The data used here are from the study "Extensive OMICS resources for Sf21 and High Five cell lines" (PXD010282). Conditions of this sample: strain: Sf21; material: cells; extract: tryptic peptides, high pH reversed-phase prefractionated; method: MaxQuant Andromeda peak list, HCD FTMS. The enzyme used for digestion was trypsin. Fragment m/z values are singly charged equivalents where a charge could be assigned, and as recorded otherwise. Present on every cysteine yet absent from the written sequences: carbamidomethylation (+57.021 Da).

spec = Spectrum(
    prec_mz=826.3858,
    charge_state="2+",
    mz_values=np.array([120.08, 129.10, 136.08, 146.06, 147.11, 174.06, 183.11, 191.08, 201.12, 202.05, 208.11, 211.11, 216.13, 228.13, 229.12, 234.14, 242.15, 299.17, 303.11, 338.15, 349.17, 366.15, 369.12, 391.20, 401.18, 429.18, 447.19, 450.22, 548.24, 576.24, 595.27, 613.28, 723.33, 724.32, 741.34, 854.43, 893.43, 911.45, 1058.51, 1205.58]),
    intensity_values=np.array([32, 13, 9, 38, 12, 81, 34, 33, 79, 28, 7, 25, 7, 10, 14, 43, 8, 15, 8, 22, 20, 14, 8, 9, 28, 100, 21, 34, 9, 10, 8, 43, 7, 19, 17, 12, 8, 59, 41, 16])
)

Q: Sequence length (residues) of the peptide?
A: Its length is 13 residues.

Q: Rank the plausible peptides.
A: EVW[Dioxidation]FFGLQYTDSK
How sure: 90%

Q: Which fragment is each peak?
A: b3-H2O 429.18, a2 201.12, y2 234.14, y5 613.28, y9 1058.51, y4 450.22, Imm-F 120.08, b2-H2O 211.11, int(W[Dioxidation]F-CO) 338.15, b3 447.19, y3 349.17, y6-NH3 724.32, y6 741.34, y10 1205.58, int(GLQ) 299.17, int(W[Dioxidation]F) 366.15, b2 229.12, y1-H2O 129.10, y7 854.43, y1 147.11, b4-H2O 576.24, Imm-Y 136.08, y5-H2O 595.27, b7-H2O 893.43, int(LQ) 242.15, y6-H2O 723.33, y2-H2O 216.13

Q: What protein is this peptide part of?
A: Moesin/ezrin/radixin homolog 1 (LOC118268601, A0A9R0EC60, Spodoptera frugiperda), residues 59 to 71; number of other genes with the same peptide: 3.